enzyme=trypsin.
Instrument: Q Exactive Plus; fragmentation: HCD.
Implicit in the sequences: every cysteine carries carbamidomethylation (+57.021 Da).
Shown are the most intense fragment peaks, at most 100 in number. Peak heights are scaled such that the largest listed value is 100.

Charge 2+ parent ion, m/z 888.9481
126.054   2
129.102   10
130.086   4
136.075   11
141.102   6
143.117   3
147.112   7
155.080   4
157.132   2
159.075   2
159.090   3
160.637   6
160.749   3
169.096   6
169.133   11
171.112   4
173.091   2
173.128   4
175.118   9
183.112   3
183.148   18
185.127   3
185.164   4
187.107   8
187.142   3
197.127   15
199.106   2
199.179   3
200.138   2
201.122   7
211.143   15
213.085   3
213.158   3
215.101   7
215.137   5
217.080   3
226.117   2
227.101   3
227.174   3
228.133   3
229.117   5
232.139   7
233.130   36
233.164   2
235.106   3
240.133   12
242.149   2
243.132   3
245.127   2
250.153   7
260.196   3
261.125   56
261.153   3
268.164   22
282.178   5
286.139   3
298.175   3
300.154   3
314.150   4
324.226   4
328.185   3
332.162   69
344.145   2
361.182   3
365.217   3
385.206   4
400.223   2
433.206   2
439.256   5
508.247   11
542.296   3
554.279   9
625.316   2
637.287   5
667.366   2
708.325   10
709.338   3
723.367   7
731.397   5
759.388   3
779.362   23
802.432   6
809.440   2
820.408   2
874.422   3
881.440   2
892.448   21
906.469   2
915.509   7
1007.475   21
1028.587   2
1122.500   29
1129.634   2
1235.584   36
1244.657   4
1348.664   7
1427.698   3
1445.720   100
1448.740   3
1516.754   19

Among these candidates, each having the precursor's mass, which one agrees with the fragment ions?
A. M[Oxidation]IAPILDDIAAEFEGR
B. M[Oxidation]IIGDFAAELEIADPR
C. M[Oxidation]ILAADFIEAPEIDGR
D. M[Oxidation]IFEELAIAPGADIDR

M[Oxidation]IAPILDDIAAEFEGR, listed as A. Per candidate, the matched b and y ions number 18 for A, 3 for B, 4 for C and 4 for D.

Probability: 99%
Matched peaks: y1 175.118, y2 232.139, y3 361.182, y4 508.247, y5 637.287, y6 708.325, y7 779.362, y8 892.448, y9 1007.475, y10 1122.500, y11 1235.584, y12 1348.664, y13 1445.720, y13^2+ 723.367, y14 1516.754, b2 261.125, b3 332.162, b5 542.296, y13-H2O 1427.698, b2-CH4SO 197.127, b3-CH4SO 268.164, b3-H2O 314.150, b4-CH4SO 365.217, a2 233.130, internal AP-CO 141.102, internal IA-CO 157.132, internal AP 169.096, internal PI-CO 183.148, internal IA 185.127, internal IL-CO 199.179, internal LD-CO 201.122, internal PI 211.143, internal IL 227.174, internal LD 229.117, internal IAP 282.178, internal DIA 300.154, internal PIL 324.226, internal LDD 344.145, internal IAAE 385.206, internal PILDD 554.279, internal PILDDI 667.366